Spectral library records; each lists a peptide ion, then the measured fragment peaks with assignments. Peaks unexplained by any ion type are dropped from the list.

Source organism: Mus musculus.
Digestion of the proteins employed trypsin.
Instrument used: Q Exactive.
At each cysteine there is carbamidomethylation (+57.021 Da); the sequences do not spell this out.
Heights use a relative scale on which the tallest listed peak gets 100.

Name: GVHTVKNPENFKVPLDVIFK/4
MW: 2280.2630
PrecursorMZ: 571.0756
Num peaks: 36
173.129 13 int. TV-CO
183.150 48 int. PL-CO
199.108 14 int. PE-CO
201.124 9 int. TV
211.145 15 int. PL
212.103 7 int. NP
215.104 7 int. DV
227.102 24 int. PE
239.114 21 int. HT
276.146 52 b3-H2O
276.172 25 y2-H2O
294.151 35 b3
294.184 72 y2
326.172 81 int. PLD
328.188 32 int. LDV
341.146 25 int. NPE
377.195 21 b4-H2O
395.206 30 b4
407.265 24 y3
416.254 62 y7++
425.241 75 int. VPLD
466.282 7 a5
476.262 28 b5-H2O
481.757 8 b9++
488.217 14 int. PENF
494.276 15 b5
506.336 20 y4
538.327 25 int. PLDVI
616.310 15 int. PENFK
621.364 38 y5
715.382 14 int. PENFKV
718.403 15 b7-H2O
734.449 25 y6
773.436 15 y13++
831.499 100 y7
930.560 7 y8
ID confidence: 99%

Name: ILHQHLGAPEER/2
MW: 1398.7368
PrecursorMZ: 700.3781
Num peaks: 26
101.072 12 imm(Q)
110.072 100 imm(H)
158.093 5 y1-NH3
175.119 34 y1
199.182 12 a2
242.150 21 int. LGA
251.152 16 int. LH
266.126 43 int. HQ
304.162 40 y2
346.226 11 b3-H2O
364.235 48 b3
379.212 13 int. LHQ
492.295 17 b4
509.763 5 y9-H2O++
530.258 28 y4
587.294 51 y10++
629.355 11 b5
643.836 10 y11++
658.317 61 y6
742.444 11 b6
771.403 42 y7
870.495 4 b8
908.459 83 y8
1019.503 6 y9-NH3
1036.517 34 y9
1173.583 6 y10
ID confidence: 99%